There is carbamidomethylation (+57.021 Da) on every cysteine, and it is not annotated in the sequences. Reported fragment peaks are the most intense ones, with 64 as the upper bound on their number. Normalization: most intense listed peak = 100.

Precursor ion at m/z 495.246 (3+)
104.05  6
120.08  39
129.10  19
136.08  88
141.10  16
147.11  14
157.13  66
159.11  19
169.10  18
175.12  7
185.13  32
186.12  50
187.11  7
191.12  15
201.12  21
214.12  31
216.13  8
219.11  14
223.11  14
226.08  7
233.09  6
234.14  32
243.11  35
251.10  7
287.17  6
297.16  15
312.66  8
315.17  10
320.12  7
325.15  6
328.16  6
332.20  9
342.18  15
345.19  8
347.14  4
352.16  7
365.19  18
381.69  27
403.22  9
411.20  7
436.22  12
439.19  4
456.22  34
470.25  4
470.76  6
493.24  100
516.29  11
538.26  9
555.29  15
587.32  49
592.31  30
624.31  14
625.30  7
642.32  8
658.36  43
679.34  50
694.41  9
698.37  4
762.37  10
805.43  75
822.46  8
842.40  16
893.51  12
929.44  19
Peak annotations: y1 (147.11) | y2 (234.14) | y3 (365.19) | y4 (436.22) | y5 (493.24) | y6 (592.31) | y7 (679.34) | y8 (842.40) | y9 (929.44) | b2 (214.12) | b3 (328.16) | b4 (456.22) | b5 (555.29) | b6 (642.32) | y1-H2O (129.10) | y2-H2O (216.13) | b4-NH3 (439.19) | b5-NH3 (538.26) | b6-H2O (624.31) | b6-NH3 (625.30) | a2 (186.12) | int(VS-CO) (159.11) | int(VS-H2O) (169.10) | int(VS) (187.11) | int(SY-CO) (223.11) | int(SY-H2O) (233.09) | int(NQ) (243.11) | int(SY) (251.10) | int(QVS-H2O) (297.16) | int(QVS) (315.17) | int(VNQ) (342.18) | int(GAMS) (347.14) | imm(M) (104.05) | imm(Y) (136.08)
Putative peptide: NVNQVSYSVGAMSK (confidence 0.99)
PTMs: none | Molecular formula: C62H102N18O22S | Intensity explained: 58% | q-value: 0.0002 | Protein: Myosin heavy chain, muscle (PSYICH_LOCUS1747, A0A9P0CBR1) | Residues: 415-428 | Organism: Psylliodes chrysocephalus | Order not fixed by the main ion series: N1-V2
Likely co-fragmented peptide: AIFAANNIR, charge 2, m/z 495.28; its peaks: y1 (175.12) | b2 (185.13) | b3 (332.20) | y4 (516.29) | y5 (587.32) | y6 (658.36) | y7 (805.43)

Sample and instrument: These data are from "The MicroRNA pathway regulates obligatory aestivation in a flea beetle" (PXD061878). Sampled organism(s): Psylliodes chrysocephalus. The peptides result from digestion with trypsin. Instrument: Q Exactive, HCD.